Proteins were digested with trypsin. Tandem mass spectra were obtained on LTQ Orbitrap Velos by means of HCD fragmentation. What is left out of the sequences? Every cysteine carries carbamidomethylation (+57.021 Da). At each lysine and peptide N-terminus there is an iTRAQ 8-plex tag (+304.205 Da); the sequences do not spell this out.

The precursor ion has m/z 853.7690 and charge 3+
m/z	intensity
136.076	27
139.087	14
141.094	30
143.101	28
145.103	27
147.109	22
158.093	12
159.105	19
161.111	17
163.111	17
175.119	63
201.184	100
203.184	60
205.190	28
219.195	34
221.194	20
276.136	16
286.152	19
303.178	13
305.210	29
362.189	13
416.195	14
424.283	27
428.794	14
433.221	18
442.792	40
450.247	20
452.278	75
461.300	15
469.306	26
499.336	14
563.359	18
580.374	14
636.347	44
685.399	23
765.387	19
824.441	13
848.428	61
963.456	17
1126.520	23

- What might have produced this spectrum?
  FKLQEDYDM[Oxidation]ESVFQR
Reliability: 0.99

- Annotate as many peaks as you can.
  136.076 (imm. Y) | 158.093 (y1-NH3) | 175.119 (y1) | 276.136 (int(FQ)) | 286.152 (y2-NH3) | 303.178 (y2) | 305.210 (cleaved tag) | 424.283 (a1) | 433.221 (y3-NH3) | 442.792 (b2++) | 450.247 (y3) | 452.278 (b1) | 499.336 (b3++) | 563.359 (b4++) | 636.347 (y5) | 685.399 (b6++) | 765.387 (y6) | 824.441 (b8++) | 848.428 (y7-CH4SO) | 963.456 (y8-CH4SO) | 1126.520 (y9-CH4SO)

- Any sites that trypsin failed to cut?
  missed=1; after K2.

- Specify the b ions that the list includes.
  b1, b2, b3, b4, b6 and b8.